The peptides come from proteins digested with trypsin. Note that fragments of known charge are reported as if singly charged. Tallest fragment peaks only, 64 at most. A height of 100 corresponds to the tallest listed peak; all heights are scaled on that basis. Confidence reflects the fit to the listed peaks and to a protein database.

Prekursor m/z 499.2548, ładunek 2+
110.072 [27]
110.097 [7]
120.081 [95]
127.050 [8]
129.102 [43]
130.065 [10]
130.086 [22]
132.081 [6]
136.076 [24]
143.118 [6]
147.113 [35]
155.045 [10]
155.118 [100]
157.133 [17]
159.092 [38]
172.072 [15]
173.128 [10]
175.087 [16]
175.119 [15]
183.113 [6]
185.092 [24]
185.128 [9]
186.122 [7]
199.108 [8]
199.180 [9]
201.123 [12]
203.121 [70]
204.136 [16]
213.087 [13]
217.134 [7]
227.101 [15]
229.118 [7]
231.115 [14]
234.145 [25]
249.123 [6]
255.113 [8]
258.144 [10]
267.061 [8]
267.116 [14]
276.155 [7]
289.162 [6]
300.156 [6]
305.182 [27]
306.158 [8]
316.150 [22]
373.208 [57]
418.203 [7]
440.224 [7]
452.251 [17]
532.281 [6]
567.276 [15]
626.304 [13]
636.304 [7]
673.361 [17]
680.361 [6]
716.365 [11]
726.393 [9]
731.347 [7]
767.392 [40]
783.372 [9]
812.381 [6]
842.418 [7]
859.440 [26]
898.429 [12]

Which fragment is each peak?
* 120.081 = F immonium
* 129.102 = y1-H2O
* 130.086 = y1-NH3
* 147.113 = y1
* 186.122 = y2-H2O
* 203.121 = a2
* 204.136 = y2
* 231.115 = b2
* 305.182 = y3
* 316.150 = SLD internal
* 452.251 = y4
* 567.276 = y5
* 680.361 = y6
* 767.392 = y7
* 898.429 = y8

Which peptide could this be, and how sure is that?
VMSLDFTGK (99%)

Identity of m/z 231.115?
The peak at m/z 231.115 belongs to b2, i.e. the first 2 residues (VM), charge 1+.

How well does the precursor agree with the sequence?
Against the calculated m/z of 499.2548, the error is 0.0 ppm.

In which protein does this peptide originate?
DNA topoisomerase (LOC118271172, A0A9R0D763, Spodoptera frugiperda), residues 61 to 69 (not unique: other genes encoding it, 2).

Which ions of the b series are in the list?
b2.